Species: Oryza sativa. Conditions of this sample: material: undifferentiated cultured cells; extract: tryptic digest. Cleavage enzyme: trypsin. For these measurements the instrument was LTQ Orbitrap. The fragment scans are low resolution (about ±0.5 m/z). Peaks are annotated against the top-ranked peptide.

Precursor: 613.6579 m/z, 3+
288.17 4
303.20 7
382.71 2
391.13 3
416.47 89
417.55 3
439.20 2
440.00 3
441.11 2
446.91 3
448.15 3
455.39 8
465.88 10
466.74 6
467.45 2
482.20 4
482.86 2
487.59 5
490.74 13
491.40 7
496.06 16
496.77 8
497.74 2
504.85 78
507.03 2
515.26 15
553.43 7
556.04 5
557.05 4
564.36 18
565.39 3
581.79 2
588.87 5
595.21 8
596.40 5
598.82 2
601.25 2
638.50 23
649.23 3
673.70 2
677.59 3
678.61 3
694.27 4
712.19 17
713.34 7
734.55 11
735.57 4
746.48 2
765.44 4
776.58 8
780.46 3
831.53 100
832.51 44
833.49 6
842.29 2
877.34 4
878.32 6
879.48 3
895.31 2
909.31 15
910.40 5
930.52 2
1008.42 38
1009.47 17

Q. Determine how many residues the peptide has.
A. The peptide is 16 residues long.

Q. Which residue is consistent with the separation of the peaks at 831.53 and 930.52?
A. Peak-to-peak difference 98.99; matches valine (V), residue mass 99.07.

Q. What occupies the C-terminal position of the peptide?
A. Arginine (R)

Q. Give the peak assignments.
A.
- 288.17: y2
- 564.36: y4
- 734.55: y6
- 831.53: y7
- 416.47: y7^2+
- 930.52: y8
- 465.88: y8^2+
- 780.46: b7
- 909.31: b8
- 455.39: b8^2+
- 1008.42: b9
- 504.85: b9^2+
- 553.43: b10^2+
- 638.50: b12^2+
- 712.19: b13^2+
- 496.06: b9-18^2+
- 565.39: y4 13C
- 735.57: y6 13C
- 832.51: y7 13C
- 910.40: b8 13C
- 1009.47: b9 13C

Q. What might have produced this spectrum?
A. LNHANVMEVPGLFEIR
Reliability: confident

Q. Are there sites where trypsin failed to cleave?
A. There are none.